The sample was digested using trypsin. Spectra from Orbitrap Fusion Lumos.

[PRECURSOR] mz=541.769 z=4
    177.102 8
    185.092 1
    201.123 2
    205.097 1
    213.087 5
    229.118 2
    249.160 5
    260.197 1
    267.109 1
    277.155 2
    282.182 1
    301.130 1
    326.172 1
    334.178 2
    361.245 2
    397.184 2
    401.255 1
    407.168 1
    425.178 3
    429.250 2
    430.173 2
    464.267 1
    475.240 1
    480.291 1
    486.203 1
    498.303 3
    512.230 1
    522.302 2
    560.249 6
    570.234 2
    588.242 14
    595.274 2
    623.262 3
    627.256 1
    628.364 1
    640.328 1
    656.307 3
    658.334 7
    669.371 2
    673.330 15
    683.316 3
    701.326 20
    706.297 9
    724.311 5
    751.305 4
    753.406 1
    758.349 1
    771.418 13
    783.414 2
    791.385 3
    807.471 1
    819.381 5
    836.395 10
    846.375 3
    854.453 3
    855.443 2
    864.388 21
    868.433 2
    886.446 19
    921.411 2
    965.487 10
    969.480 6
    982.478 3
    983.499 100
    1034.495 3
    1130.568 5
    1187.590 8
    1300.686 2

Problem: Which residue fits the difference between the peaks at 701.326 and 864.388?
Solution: The gap is 163.062, which matches tyrosine (Y), residue mass 163.063.

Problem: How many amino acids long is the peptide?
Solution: It contains 18 residues.

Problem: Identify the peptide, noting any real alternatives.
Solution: GTEHYIYIGFPDLC[Carbamidomethyl]HTLK [0.99]

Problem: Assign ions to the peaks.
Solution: [(260.197, "y2"), (361.245, "y3"), (498.303, "y4"), (658.334, "y5"), (771.418, "y6"), (886.446, "y7"), (983.499, "y8"), (1130.568, "y9"), (1187.590, "y10"), (425.178, "b4"), (588.242, "b5"), (701.326, "b6"), (864.388, "b7"), (1034.495, "b9"), (480.291, "y4-H2O"), (640.328, "y5-H2O"), (753.406, "y6-H2O"), (868.433, "y7-H2O"), (965.487, "y8-H2O"), (407.168, "b4-H2O"), (570.234, "b5-H2O"), (683.316, "b6-H2O"), (846.375, "b7-H2O"), (397.184, "a4"), (560.249, "a5"), (673.330, "a6"), (836.395, "a7"), (177.102, "internal GF-CO"), (185.092, "internal PD-CO"), (201.123, "internal DL-CO"), (205.097, "internal GF"), (213.087, "internal PD"), (229.118, "internal DL"), (249.160, "internal YI-CO"), (267.109, "internal EH"), (277.155, "internal YI"), (301.130, "internal HY"), (326.172, "internal PDL"), (334.178, "internal YIG"), (430.173, "internal EHY"), (486.203, "internal PDLC[Carbamidomethyl]"), (512.230, "internal LC[Carbamidomethyl]HT"), (623.262, "internal PDLC[Carbamidomethyl]H"), (724.311, "internal PDLC[Carbamidomethyl]HT")]

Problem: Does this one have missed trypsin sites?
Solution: There are none.

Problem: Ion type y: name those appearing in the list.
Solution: y2, y3, y4, y5, y6, y7, y8, y9 and y10.